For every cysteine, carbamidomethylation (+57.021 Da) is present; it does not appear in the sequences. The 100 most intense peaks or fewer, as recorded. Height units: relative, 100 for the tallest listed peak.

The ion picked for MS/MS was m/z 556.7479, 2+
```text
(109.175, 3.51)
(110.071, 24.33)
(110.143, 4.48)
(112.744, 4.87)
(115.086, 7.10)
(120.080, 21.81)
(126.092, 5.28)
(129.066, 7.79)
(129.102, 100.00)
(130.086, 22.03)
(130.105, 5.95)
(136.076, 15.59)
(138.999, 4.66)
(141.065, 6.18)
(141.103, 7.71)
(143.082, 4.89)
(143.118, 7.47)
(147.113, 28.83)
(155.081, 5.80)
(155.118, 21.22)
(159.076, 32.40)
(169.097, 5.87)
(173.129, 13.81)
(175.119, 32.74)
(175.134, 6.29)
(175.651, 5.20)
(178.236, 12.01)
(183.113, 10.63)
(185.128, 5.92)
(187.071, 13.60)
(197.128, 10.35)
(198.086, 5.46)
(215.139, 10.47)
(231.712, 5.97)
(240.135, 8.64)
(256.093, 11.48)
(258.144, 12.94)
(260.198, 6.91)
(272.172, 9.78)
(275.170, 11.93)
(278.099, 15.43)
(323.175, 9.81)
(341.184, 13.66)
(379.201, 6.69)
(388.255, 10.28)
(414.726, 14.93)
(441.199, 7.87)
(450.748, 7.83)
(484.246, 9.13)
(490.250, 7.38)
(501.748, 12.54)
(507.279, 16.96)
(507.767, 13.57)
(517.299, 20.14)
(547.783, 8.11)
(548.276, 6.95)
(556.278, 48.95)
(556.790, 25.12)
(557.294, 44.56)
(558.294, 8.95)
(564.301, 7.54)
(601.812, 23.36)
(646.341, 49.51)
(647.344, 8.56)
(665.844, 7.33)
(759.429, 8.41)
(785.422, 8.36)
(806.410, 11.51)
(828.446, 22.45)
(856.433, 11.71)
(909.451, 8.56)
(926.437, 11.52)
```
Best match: DAS[+79.9663]LEELQK, secure, 99%
Modified residues: phosphorylation on S3 | Calculated mass: 1111.4798 Da
Marked peaks: y1-H2O = 129.102; y5 = 646.341; a2 = 159.076; y1 = 147.113; y7-H3PO4 = 828.446; y1-NH3 = 130.086; y4 = 517.299; y7-H3PO4++ = 414.726; b2 = 187.071; y2-NH3 = 258.144; y2 = 275.170; b3-H3PO4 = 256.093; y3 = 388.255; y5 isotope = 647.344; y6 = 759.429; y1-H2O isotope = 130.105

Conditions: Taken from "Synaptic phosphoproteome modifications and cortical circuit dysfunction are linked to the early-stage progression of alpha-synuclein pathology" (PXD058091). Species of origin: Mus musculus. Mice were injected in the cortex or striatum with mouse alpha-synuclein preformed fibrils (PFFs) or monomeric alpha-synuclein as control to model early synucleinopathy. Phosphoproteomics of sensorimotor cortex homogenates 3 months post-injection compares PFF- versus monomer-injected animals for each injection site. Experimental condition: strain: C57; material: sensorimotor cortex homogenate; treatment: monomeric alpha-synuclein (control); time: 3 months post-injection; extract: phosphopeptide enrichment (PolyMAC). The protease here was trypsin. MS instrument: Orbitrap Fusion Lumos | fragmentation: HCD.